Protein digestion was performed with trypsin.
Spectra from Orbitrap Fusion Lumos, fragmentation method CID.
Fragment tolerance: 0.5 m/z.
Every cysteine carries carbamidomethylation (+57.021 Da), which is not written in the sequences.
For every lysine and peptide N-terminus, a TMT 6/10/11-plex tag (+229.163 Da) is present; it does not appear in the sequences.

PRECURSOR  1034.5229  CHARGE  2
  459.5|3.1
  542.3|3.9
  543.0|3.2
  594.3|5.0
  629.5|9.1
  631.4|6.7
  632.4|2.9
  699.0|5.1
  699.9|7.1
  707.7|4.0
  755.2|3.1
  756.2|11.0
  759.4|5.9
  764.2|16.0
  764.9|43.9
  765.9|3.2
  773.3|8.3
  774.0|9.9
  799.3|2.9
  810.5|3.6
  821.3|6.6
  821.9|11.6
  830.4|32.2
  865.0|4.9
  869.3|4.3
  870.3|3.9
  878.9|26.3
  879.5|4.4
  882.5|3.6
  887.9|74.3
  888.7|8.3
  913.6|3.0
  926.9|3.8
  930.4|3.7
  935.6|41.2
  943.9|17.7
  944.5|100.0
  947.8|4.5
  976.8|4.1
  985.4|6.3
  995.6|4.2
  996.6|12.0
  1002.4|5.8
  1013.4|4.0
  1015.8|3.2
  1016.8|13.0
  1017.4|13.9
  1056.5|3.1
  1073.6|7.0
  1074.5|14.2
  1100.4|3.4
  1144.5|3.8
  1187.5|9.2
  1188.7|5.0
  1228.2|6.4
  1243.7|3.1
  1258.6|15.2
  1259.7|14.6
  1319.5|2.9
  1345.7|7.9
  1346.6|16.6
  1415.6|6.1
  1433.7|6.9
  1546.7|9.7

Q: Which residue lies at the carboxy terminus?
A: Residue: tyrosine (Y).

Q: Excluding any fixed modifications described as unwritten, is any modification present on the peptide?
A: No, none to report.

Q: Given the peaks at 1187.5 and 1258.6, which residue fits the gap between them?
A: Subtraction gives 71.1, which matches the residue mass of alanine (A) (71.0).

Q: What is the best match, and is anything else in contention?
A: ATGATQQDANASSLLDIY (99%)

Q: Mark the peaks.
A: b5 (631.4), b5 isotope (632.4), b6 (759.4), y7 (810.5), b8-NH3 (985.4), y9 (995.6), b8 (1002.4), b9-NH3 (1056.5), b9 (1073.6), b10 (1187.5), b11 (1258.6), b11 isotope (1259.7), b12 (1345.7), b13-NH3 (1415.6)

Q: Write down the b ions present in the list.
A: b5, b6, b8, b9, b10, b11 and b12.

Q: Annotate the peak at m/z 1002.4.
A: The peak at m/z 1002.4 is b8: the first 8 residues (ATGATQQD), charge 1+.